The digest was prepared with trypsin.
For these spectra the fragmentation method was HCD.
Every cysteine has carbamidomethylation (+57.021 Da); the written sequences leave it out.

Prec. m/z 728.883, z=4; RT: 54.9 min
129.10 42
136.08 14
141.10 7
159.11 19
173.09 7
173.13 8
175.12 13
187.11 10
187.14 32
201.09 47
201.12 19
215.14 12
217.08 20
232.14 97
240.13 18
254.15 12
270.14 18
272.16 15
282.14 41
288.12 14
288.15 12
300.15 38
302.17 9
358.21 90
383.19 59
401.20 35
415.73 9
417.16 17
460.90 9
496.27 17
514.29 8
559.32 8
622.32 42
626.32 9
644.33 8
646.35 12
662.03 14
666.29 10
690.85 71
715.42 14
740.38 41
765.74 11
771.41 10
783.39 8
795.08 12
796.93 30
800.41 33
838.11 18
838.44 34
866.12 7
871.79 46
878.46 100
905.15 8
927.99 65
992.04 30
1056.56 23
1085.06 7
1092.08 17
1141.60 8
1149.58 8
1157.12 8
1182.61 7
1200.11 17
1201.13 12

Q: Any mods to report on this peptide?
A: Yes, report acetylation on the N-terminus.

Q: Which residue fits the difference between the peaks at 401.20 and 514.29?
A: The match is leucine or isoleucine (L/I): gap 113.09, residue mass 113.08.

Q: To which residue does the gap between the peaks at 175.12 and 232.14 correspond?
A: Spacing 57.02 -> glycine (G), residue mass 57.02.

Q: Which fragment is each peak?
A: 175.12 [y1]; 232.14 [y2]; 715.42 [y6]; 358.21 [y6++]; 415.73 [y7++]; 622.32 [y11++]; 690.85 [y12++]; 460.90 [y12+++]; 740.38 [y13++]; 796.93 [y14++]; 878.46 [y15++]; 927.99 [y16++]; 992.04 [y17++]; 1056.56 [y18++]; 1092.08 [y19++]; 771.41 [y20+++]; 1200.11 [y21++]; 800.41 [y21+++]; 838.11 [y22+++]; 871.79 [y23+++]; 201.09 [b2]; 300.15 [b3]; 401.20 [b4]; 514.29 [b5]; 282.14 [b3-H2O]; 383.19 [b4-H2O]; 496.27 [b5-H2O]; 783.39 [b8-H2O]; 173.09 [a2]; 272.16 [a3]; 159.11 [int. SV-CO]; 173.13 [int. VT-CO]; 187.11 [int. SV]; 187.14 [int. TL-CO]; 201.12 [int. VT]; 215.14 [int. TL]; 217.08 [int. SE]; 270.14 [int. SVT-H2O]; 288.12 [int. SEA]; 288.15 [int. SVT]; 302.17 [int. TLS]; 417.16 [int. SEAE]; 136.08 [immonium Y]; 838.44 [y22+++ 13C]

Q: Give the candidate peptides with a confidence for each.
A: {"[Acetyl]-ASVTLSEAEKVYIVHGVQEDLRVDGR": "secure"}

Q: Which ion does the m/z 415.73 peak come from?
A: The peak at m/z 415.73 is assigned to y7++, which represents the last 7 residues (DLRVDGR), charge 2+.

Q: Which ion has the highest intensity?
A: Assignment for m/z 878.46: y15++, i.e. the last 15 residues (YIVHGVQEDLRVDGR), charge 2+.

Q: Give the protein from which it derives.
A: Exosome complex component RRP42 (EXOSC7, Q15024), residues 2 to 27.

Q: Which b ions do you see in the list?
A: b2, b3, b4 and b5.